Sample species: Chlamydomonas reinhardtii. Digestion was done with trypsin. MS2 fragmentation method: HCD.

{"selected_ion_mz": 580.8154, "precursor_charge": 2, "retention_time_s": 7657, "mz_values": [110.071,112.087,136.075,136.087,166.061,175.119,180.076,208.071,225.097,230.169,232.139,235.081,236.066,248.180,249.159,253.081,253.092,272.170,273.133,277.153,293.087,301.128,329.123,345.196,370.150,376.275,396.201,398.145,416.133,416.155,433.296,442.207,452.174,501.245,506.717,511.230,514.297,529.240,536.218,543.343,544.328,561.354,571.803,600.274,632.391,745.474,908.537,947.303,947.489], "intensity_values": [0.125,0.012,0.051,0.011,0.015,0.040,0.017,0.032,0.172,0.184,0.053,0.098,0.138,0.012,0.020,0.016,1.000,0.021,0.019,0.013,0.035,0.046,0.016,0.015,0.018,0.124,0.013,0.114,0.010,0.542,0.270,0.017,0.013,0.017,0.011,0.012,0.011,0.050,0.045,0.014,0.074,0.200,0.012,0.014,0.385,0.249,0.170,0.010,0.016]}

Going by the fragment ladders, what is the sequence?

Precursor: m/z 580.8154; charge: 2+; neutral mass: 1159.616 Da.

Here is the y series, read from the C-terminus and starting from water plus a proton (19.018):
y1 376.275: +357.257 = K(+229.16)
y2 433.296: +57.021 = G
y3 561.354: +128.058 = Q
y4 632.391: +71.037 = A
y5 745.474: +113.083 = L/I
y6 908.537: +163.063 = Y
MH+ minus the last y ion: 252.09 = a gap (could be D + H, in either order)

We read the b series from the N-terminus, starting from a proton (1.007):
b2 253.092: +252.085 = a gap (could be D + H, in either order)
b3 416.155: +163.063 = Y
b4 529.240: +113.085 = L/I
b5 600.274: +71.034 = A
Difference between MH+ less water and the last b ion: 542.34 = an unread stretch

Sequence with mass gaps: [252.085]YLAQGK[TMT6plex]. L stands for leucine or isoleucine, which have the same mass.

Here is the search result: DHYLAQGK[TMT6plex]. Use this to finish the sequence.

DH accounts for the 252.085 gap (calc. 252.086).
Peptide mass: 1159.619 Da (calculated).

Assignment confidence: 99%
Assigned peaks:
376.275 → y_1 +K[TMT6plex]
433.296 → y_2 +G
561.354 → y_3 +Q
632.391 → y_4 +A
745.474 → y_5 +L
908.537 → y_6 +Y
253.092 → b_2 +DH
416.155 → b_3 +Y
529.240 → b_4 +L
600.274 → b_5 +A
543.343 → y_3-H2O
544.328 → y_3-NH3
235.081 → b_2-H2O
398.145 → b_3-H2O
511.230 → b_4-H2O
225.097 → a_2
501.245 → a_4
571.803 → precursor-H2O²⁺
249.159 → int(YL-CO)
273.133 → int(HY-CO)
277.153 → int(YL)
301.128 → int(HY)
110.071 → imm H
136.075 → imm Y
230.169 → whole tag